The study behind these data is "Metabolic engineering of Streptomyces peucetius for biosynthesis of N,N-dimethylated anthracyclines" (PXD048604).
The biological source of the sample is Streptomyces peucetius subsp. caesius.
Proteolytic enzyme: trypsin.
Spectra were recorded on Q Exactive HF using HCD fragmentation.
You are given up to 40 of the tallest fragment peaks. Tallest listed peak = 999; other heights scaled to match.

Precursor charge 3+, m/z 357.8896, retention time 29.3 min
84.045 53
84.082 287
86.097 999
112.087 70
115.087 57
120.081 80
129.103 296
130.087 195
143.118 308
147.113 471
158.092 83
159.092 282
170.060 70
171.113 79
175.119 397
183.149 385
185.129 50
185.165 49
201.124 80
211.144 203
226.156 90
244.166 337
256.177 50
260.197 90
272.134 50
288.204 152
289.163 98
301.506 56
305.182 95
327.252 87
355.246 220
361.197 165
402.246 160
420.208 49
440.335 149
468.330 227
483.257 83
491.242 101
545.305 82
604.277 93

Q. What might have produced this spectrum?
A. RVVLLADSAK, 0.99

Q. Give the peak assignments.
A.
| m/z | ion |
|---|---|
| 84.08 | imm K-NH3 |
| 86.10 | imm L/I |
| 112.09 | imm R-NH3 |
| 120.08 | b2-NH3^2+ |
| 129.10 | y1-H2O |
| 130.09 | y1-NH3 |
| 147.11 | y1 |
| 201.12 | y2-NH3 |
| 226.16 | b4-NH3^2+ |
| 256.18 | b2 |
| 305.18 | y3 |
| 327.25 | a3 |
| 355.25 | b3 |
| 420.21 | y4 |
| 440.34 | a4 |
| 468.33 | b4 |
| 491.24 | y5 |